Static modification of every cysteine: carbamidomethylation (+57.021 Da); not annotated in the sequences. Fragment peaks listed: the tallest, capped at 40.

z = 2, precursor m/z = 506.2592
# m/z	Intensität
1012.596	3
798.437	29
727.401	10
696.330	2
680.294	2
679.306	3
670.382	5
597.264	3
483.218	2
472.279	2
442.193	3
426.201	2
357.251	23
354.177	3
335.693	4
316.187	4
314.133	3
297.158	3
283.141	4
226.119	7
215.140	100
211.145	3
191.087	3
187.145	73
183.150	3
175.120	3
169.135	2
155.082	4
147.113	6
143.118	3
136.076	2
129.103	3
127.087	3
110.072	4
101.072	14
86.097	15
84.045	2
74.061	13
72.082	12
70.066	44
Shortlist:
1. GPQAENVTPV [0.99]
Mods: none | Molecular formula: C43H70N12O16 | Precursor error: +0.6 ppm | Explained intensity: 53% | Protein match: Cold shock-like protein 7.0 (SRIMR7_21850, A0ABY3Z5G4) | Taxon: Streptomyces rimosus | Residues the ladder does not order: G1-P2, P9-V10
Ion assignments:
70.066: immonium P
72.082: immonium V
74.061: immonium T
84.045: immonium E-H2O
101.072: immonium Q
127.087: a2
155.082: b2
215.140: y2
226.119: int. PQ
283.141: b3
297.158: int. PQA
316.187: y3
354.177: b4
426.201: int. PQAE
483.218: b5
597.264: b6
679.306: b7-NH3
696.330: b7

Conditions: The sample under study is from Streptomyces rimosus subsp. rimosus. Digestion protease: trypsin. Acquired on Q Exactive HF. The software merged each recognised isotope cluster into one peak at charge 1.